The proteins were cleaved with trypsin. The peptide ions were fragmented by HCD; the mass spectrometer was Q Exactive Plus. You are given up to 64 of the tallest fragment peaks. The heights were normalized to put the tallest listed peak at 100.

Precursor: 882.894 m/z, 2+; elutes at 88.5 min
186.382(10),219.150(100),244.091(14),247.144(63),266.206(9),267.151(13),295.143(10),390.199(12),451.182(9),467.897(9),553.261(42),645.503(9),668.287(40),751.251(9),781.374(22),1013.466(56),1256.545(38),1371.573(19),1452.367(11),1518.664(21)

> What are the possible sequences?
* VFFDDQMTIDYNEK: near certain, 99%

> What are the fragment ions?
219.15 a2, 244.09 internal-DQ, 247.14 b2, 267.15 internal-FF-28, 295.14 internal-FF, 390.20 y3, 553.26 y4, 668.29 y5, 781.37 y6, 1013.47 y8, 1256.55 y10, 1371.57 y11